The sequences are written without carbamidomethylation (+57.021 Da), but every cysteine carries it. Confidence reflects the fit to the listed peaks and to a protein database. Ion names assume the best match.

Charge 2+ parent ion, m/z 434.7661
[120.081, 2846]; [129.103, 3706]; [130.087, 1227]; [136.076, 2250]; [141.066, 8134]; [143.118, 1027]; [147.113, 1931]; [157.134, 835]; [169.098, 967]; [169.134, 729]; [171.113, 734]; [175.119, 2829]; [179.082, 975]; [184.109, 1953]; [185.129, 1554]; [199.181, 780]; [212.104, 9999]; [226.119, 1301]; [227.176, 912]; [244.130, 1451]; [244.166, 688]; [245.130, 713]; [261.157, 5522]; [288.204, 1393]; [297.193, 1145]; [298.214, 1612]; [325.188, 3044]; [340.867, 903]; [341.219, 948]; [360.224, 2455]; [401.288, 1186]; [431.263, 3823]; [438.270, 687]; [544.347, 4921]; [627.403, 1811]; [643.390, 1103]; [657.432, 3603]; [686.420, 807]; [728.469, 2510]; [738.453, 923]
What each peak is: 129.103: y1-H2O, 130.087: y1-NH3, 141.066: b1, 143.118: int. AV-CO, 147.113: y1, 157.134: int. AL-CO, 171.113: int. AV, 184.109: a2, 185.129: int. AL, 199.181: int. LL-CO, 212.104: b2, 227.176: int. LL, 244.130: y2-NH3, 261.157: y2, 297.193: a3, 298.214: int. ALL, 325.188: b3, 360.224: y3, 431.263: y4, 438.270: b4, 544.347: y5, 657.432: y6, 728.469: y7
Potential peptides:
1. (carb)-PALLAVNK (prob. 99%)
Modified residues: carbamylation on the N-terminus
Cleavages seen: 7 of 7
From protein: GTP-binding protein 10 (GTPBP10, A4D1E9)
Organism: Homo sapiens
Order not fixed by the main ion series: none

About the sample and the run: Taxon: Homo sapiens. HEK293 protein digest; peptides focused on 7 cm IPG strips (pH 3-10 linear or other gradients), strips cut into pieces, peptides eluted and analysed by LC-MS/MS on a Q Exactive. Experimental condition: run type: fraction series; strain: HEK293; material: cells; dose: 250 µg peptide; fraction: 05. Proteolysis was carried out with trypsin. Which fragmentation method? HCD.